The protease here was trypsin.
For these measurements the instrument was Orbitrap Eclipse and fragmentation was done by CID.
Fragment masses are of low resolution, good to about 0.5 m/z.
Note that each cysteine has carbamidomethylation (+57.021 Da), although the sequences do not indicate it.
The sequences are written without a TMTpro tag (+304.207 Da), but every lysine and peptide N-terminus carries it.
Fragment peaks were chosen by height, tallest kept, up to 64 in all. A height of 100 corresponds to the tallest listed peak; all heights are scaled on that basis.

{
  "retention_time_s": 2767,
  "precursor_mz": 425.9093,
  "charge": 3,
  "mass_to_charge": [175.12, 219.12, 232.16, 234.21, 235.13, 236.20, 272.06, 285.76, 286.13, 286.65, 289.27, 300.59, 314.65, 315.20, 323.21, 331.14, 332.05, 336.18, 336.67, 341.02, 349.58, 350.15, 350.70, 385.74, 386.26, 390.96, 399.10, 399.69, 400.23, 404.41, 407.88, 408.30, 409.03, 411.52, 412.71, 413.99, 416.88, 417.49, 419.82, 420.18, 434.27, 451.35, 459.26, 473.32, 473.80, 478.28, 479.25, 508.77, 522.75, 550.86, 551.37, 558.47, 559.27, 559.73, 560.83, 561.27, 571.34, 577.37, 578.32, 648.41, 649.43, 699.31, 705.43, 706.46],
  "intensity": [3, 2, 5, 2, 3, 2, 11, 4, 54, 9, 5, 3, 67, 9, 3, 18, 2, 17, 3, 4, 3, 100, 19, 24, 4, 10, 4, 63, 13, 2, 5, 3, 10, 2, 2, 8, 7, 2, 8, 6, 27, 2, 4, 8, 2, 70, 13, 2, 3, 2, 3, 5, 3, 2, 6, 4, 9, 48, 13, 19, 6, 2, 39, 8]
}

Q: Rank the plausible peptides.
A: EHGAVFVGR
Chance of being right: 99%

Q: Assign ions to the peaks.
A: 175.12 = y1+ +R, 232.16 = y2+ +G, 331.14 = y3+ +V, 478.28 = y4+ +F, 577.37 = y5+ +V, 289.27 = y5++, 648.41 = y6+ +A, 705.43 = y7+ +G, 434.27 = b1+ +E, 571.34 = b2+ +H, 286.13 = b2++, 314.65 = b3++ +G, 699.31 = b4+ +A, 350.15 = b4++, 399.69 = b5++ +V, 473.32 = b6++ +F, 551.37 = b8++ +VG, 390.96 = b5-H2O++, 479.25 = y4+ isotope, 578.32 = y5+ isotope, 649.43 = y6+ isotope, 706.46 = y7+ isotope

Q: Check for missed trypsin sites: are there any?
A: Missed sites: 0.